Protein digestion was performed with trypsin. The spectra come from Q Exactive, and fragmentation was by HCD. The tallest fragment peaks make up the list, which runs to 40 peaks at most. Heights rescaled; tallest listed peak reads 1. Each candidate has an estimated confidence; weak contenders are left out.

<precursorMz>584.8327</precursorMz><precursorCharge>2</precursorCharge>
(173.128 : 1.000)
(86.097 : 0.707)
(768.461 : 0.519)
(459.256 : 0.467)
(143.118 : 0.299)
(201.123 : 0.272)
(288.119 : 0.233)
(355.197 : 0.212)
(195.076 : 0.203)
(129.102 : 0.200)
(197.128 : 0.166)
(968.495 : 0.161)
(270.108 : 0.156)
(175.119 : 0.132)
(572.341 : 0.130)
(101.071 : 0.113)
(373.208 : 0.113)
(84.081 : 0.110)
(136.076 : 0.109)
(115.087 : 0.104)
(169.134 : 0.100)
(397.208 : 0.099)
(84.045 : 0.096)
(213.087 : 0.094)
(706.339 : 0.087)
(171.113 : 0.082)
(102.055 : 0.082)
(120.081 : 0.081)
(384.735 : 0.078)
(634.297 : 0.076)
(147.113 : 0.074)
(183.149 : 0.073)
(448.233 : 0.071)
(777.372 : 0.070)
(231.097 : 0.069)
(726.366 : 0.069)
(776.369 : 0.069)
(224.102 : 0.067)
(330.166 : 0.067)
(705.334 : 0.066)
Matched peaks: y1 147.113, y4 459.256, y5 572.341, y7 768.461, y7 2+ 384.735, b2 231.097, b3 288.119, y1-H2O 129.102, b2-H2O 213.087, b3-H2O 270.108, a1 102.055, imm E-H2O 84.045, imm K-NH3 84.081, imm L/I 86.097, imm Q 101.071
Call: ETGIPVLPSQK (near certain)
Mods: none | Formula: C52H89N13O17 | Precursor mass error: +0.8 ppm | Explained intensity: 45% | Cleavages seen: 6 of 10 | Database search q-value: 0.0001 | Observed mass: 1167.651 Da
Likely interfering peptide: TVEIDTLSYK (2+), giving b2 201.123, b3 330.166, y3 397.208, y6 726.366, y8 968.495